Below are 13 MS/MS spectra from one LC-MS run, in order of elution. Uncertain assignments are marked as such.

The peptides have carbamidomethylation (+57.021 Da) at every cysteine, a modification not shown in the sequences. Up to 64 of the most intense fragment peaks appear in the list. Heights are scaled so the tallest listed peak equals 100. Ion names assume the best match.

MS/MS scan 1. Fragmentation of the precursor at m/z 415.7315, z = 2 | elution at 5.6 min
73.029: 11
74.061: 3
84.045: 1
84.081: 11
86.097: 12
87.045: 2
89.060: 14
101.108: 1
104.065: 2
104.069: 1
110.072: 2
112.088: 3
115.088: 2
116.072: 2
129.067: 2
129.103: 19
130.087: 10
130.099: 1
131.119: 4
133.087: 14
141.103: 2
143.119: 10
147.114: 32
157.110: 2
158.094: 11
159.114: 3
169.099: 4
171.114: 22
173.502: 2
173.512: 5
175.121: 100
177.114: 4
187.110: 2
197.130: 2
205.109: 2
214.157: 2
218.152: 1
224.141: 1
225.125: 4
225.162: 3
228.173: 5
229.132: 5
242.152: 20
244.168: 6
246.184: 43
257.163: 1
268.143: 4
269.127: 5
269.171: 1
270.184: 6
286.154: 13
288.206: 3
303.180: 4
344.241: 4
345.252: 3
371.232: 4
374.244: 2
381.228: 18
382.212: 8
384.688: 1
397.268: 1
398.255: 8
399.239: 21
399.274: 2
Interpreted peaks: 147.114 [y1] | 129.103 [y1-H2O] | 130.087 [y1-NH3] | 74.061 [a1] | 84.045 [imm. Q-NH3] | 84.081 [imm. K-NH3] | 101.108 [imm. K] | 112.088 [imm. R-NH3]
Potential peptides:
  TNQRPSK, low, 60%
Observed mass: 829.448 Da

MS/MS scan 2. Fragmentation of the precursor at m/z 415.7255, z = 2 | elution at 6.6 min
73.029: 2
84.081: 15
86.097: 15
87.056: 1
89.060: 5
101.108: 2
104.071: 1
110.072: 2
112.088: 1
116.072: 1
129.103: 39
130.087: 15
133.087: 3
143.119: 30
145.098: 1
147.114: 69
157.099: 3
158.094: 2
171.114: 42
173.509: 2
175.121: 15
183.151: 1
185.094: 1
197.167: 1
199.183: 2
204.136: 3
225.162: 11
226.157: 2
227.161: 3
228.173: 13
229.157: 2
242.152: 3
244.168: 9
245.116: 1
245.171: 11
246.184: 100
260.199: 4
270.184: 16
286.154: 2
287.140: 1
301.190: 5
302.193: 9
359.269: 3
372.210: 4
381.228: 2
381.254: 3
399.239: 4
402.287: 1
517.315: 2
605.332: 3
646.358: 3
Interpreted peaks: 175.121 [y1] | 402.287 [y3] | 517.315 [y4] | 646.358 [y5] | 372.210 [y6++] | 185.094 [b2] | 158.094 [y1-NH3] | 157.099 [a2] | 84.081 [imm. K-NH3] | 101.108 [imm. K] | 112.088 [imm. R-NH3]
Potential peptides:
  SPEDVKR, high, 90%
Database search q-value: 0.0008
Observed mass: 829.436 Da

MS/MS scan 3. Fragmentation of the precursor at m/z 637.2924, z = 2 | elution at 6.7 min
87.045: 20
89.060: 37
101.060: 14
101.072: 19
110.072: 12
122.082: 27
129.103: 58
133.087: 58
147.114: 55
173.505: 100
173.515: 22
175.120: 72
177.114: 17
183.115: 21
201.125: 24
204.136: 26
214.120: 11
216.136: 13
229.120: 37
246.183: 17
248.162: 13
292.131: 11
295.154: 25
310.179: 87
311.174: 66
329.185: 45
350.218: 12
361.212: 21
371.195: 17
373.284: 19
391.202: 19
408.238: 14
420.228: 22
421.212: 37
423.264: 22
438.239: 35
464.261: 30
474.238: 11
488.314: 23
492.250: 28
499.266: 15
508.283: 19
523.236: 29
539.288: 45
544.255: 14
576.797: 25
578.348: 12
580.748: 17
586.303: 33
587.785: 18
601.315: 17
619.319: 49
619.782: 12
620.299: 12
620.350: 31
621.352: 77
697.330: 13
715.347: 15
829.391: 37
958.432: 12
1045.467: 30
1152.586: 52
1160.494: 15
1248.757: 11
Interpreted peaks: 147.114 [y1] | 499.266 [y5] | 586.303 [y6] | 715.347 [y7] | 829.391 [y8] | 958.432 [y9] | 1045.467 [y10] | 523.236 [y10++] | 1160.494 [y11] | 580.748 [y11++] | 229.120 [b2] | 129.103 [y1-H2O] | 697.330 [y7-H2O] | 201.125 [a2] | 110.072 [imm. H]
Potential peptides:
  LDSENESGTGHK, very high, 99%
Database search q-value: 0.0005
Observed mass: 1272.570 Da

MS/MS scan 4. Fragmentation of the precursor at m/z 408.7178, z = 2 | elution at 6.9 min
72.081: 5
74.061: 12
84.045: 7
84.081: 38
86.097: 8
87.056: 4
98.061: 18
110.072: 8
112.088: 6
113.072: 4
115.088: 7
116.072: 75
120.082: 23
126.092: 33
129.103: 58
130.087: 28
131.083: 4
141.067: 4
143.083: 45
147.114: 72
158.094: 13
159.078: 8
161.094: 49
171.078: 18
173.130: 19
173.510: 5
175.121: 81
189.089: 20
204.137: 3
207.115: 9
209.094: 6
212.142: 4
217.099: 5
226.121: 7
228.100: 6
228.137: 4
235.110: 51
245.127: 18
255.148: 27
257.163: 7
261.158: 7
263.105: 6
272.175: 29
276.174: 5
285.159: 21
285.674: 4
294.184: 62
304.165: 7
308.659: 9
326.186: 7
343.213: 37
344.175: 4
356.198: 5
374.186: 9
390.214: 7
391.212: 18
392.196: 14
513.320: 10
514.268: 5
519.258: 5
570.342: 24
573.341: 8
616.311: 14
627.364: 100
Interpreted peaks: 175.121 [y1] | 390.214 [y3] | 519.258 [y4] | 616.311 [y5] | 308.659 [y5++] | 158.094 [y1-NH3] | 245.127 [y2-NH3] | 74.061 [a1] | 173.130 [a2] | 72.081 [imm. V] | 84.045 [imm. E-H2O] | 112.088 [imm. R-NH3]
Potential peptides:
  TVPEQSR, high, 90%
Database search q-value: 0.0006
Observed mass: 815.421 Da

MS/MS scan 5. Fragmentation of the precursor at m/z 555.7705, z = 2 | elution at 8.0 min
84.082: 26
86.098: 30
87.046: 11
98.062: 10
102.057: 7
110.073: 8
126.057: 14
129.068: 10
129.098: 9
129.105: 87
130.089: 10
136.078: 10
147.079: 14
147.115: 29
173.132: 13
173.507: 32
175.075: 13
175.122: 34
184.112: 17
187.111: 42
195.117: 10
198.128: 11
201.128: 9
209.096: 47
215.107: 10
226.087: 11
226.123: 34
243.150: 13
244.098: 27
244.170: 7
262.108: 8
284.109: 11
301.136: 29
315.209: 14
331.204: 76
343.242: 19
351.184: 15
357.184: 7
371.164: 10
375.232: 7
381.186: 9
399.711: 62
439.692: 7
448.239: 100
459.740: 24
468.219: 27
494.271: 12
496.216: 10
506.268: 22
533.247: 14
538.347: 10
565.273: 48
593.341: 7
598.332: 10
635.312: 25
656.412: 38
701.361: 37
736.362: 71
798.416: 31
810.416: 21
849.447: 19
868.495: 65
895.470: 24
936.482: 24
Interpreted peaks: 175.122 [y1] | 506.268 [y4] | 635.312 [y5] | 736.362 [y6] | 849.447 [y7] | 936.482 [y8] | 175.075 [b2] | 262.108 [b3] | 459.740 [y8-H2O++] | 244.098 [b3-H2O] | 357.184 [b4-H2O] | 147.079 [a2] | 86.098 [imm. L/I] | 102.057 [imm. E]
Potential peptides:
  SSSLTETTER, moderate, 70%
Observed mass: 1109.526 Da

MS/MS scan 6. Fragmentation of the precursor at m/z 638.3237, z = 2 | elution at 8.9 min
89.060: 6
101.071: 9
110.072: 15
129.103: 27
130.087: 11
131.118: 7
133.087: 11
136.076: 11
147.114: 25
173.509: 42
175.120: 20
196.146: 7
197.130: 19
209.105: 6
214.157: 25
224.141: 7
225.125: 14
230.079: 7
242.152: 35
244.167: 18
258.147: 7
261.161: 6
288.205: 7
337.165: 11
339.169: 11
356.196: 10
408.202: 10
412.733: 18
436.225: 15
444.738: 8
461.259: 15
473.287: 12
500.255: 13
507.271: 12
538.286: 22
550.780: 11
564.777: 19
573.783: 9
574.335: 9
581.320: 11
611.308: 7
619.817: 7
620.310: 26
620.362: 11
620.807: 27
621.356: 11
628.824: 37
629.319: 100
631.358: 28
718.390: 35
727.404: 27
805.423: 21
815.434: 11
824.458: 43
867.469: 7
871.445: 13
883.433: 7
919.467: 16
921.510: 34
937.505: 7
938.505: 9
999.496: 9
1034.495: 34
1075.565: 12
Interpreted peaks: 175.120 [y1] | 288.205 [y2] | 473.287 [y4] | 574.335 [y5] | 631.358 [y6] | 718.390 [y7] | 805.423 [y8] | 919.467 [y9] | 1034.495 [y10] | 242.152 [b2] | 224.141 [b2-H2O] | 225.125 [b2-NH3] | 339.169 [b3-H2O] | 101.071 [a1] | 214.157 [a2] | 629.319 [p-H2O++]
Potential peptides:
  QLDNSSGTGQLR, very high, 99%
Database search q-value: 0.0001
Observed mass: 1274.633 Da

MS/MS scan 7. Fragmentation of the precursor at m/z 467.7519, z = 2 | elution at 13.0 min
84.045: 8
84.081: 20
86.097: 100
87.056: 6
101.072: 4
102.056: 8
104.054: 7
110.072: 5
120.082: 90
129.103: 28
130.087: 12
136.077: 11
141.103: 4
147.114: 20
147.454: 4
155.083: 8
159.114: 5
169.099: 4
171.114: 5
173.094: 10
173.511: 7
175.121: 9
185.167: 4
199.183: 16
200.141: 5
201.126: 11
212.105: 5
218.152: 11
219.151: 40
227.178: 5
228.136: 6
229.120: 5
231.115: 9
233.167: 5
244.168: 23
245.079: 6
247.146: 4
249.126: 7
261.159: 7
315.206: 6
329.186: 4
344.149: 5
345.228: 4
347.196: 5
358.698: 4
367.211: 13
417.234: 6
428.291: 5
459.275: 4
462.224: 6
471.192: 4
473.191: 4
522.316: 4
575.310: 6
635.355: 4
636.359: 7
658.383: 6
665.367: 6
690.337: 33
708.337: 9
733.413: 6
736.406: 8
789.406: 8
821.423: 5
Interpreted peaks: 147.114 [y1] | 244.168 [y2] | 315.206 [y3] | 428.291 [y4] | 658.383 [y6] | 129.103 [y1-H2O] | 130.087 [y1-NH3] | 102.056 [a1] | 249.126 [a2] | 84.045 [imm. E-H2O] | 84.081 [imm. K-NH3] | 86.097 [imm. L/I] | 120.082 [imm. F]
Potential peptides:
  EFTELAPK, moderate, 80%
Observed mass: 933.489 Da

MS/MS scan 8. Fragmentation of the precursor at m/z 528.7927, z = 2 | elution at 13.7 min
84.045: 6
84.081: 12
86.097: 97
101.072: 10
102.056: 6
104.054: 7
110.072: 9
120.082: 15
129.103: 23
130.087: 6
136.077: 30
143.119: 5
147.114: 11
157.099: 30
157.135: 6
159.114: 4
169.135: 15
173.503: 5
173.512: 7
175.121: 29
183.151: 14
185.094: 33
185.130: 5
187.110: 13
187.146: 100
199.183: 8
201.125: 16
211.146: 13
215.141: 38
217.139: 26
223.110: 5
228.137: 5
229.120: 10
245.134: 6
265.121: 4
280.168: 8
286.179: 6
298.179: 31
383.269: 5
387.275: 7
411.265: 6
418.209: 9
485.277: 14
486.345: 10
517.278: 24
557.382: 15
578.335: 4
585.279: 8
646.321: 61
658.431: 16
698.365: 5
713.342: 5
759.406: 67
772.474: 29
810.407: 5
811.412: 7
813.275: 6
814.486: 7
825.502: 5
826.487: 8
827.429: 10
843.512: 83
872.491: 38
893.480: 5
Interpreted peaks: 175.121 [y1] | 418.209 [y3] | 517.278 [y4] | 646.321 [y5] | 759.406 [y6] | 872.491 [y7] | 485.277 [y8++] | 185.094 [b2] | 298.179 [b3] | 411.265 [b4] | 280.168 [b3-H2O] | 157.099 [a2] | 383.269 [a4] | 84.045 [imm. E-H2O] | 86.097 [imm. L/I] | 101.072 [imm. Q] | 102.056 [imm. E]
Potential peptides:
  SPLLEVQDR, very high, 99%
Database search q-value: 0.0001
Observed mass: 1055.571 Da

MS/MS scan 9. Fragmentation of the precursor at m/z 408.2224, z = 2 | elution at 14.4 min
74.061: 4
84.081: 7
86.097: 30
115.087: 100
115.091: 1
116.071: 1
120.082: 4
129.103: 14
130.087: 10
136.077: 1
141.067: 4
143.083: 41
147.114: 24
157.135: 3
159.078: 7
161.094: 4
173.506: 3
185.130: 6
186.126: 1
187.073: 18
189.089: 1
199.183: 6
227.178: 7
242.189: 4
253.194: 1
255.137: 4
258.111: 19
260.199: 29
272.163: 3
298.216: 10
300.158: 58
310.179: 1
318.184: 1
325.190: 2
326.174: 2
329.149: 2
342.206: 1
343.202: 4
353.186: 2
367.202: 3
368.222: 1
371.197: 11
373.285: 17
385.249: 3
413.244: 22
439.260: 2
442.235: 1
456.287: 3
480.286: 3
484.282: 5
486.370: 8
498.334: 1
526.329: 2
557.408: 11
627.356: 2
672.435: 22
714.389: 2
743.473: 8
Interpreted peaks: no assignments
Potential peptides: unknown
Observed mass: 814.430 Da

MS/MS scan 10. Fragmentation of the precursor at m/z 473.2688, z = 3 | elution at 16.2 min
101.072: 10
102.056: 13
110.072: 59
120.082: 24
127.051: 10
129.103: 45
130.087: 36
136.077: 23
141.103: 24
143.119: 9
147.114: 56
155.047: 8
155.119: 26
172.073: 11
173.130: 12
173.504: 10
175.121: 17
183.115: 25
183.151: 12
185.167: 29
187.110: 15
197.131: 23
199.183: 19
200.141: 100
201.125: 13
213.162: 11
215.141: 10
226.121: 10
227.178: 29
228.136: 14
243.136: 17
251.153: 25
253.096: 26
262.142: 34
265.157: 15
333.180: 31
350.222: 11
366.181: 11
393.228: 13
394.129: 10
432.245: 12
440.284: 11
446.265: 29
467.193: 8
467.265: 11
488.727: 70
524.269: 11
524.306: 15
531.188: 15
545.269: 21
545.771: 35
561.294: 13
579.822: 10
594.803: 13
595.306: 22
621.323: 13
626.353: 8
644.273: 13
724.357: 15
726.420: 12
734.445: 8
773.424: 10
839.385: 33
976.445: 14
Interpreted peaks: 147.114 [y1] | 726.420 [y6] | 432.245 [y7++] | 524.306 [y9++] | 129.103 [y1-H2O] | 130.087 [y1-NH3] | 579.822 [y10-H2O++] | 101.072 [a1] | 467.265 [p-H2O+++] | 102.056 [imm. E] | 110.072 [imm. H]
Potential peptides:
  QLELAHLEHSLK, high, 90%
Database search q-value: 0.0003
Observed mass: 1416.785 Da

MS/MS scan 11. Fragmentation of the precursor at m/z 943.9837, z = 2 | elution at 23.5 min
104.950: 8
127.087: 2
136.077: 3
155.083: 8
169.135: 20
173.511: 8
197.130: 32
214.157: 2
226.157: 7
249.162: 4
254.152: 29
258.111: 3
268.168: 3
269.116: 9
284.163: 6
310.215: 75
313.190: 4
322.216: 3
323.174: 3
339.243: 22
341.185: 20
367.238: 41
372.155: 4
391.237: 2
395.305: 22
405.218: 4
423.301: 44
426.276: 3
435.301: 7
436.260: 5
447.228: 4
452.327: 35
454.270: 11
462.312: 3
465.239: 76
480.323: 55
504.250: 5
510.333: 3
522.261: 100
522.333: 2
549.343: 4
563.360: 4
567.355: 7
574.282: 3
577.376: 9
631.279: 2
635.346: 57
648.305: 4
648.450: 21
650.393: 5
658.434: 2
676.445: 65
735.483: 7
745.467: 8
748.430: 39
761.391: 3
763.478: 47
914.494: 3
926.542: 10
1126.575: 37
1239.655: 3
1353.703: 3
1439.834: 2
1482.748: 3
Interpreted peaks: 574.282 [y5] | 914.494 [y8] | 1126.575 [y10] | 1239.655 [y11] | 1353.703 [y12] | 1482.748 [y13] | 405.218 [b3] | 648.305 [b5] | 761.391 [b6] | 631.279 [b5-NH3] | 249.162 [a2] | 136.077 [imm. Y]
Potential peptides:
  YIQENIPDLNIMGNPR, high, 90%
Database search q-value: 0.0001
Observed mass: 1885.953 Da

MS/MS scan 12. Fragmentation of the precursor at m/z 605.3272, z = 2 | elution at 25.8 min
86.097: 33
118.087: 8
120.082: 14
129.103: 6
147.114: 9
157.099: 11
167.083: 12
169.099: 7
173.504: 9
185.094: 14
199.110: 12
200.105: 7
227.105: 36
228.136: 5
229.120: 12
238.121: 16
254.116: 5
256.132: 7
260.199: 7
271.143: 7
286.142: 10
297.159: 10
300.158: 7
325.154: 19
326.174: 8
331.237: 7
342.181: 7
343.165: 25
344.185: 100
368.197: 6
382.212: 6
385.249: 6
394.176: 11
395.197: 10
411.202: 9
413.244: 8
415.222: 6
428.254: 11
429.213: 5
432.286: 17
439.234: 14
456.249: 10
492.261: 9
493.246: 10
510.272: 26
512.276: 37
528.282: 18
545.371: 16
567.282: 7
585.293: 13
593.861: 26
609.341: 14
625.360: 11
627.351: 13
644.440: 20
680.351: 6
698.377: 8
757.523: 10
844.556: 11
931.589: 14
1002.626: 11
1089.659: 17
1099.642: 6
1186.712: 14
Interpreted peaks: no assignments
Potential peptides: unidentified
Observed mass: 1208.640 Da

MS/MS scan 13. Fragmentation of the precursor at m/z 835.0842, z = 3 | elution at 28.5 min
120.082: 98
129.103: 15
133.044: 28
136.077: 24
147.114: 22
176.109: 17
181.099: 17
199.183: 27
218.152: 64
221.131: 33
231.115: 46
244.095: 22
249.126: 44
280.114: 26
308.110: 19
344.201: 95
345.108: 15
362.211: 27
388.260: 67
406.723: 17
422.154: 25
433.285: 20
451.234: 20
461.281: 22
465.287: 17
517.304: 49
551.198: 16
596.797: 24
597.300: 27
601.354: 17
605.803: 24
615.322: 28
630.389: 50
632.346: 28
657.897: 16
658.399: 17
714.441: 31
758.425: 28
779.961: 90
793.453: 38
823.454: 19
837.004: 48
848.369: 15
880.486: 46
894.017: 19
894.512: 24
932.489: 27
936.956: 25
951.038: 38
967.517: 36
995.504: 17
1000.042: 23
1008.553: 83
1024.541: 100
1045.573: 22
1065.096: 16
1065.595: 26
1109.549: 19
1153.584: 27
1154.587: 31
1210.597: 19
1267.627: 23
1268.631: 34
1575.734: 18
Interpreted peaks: 147.114 [y1] | 1109.549 [y11] | 1210.597 [y12] | 605.803 [y12++] | 1267.627 [y13] | 129.103 [y1-H2O] | 596.797 [y12-H2O++] | 120.082 [imm. F] | 597.300 [y12-H2O++ isotope] | 1268.631 [y13 isotope]
Potential peptides:
  NFMIQAGDIVFGTQKDSSSSSVGK, low, 60%
Observed mass: 2502.231 Da

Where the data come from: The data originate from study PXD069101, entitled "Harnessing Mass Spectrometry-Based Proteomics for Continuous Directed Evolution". Derived from Saccharomyces cerevisiae. Yeast OrthoRep populations carrying the Arabidopsis methionine synthases AtMS1 or AtMS2 were continuously evolved under rising selenomethionine in methionine-free medium. Label-free untargeted proteomics compared evolved with unevolved (starter) populations of each enzyme to assess target enzyme abundance and host methionine metabolic adaptation. The sample: method: nano C18 LC, Orbitrap Fusion DDA, label-free. Proteins were cut into peptides with trypsin. Fragmentation used: HCD.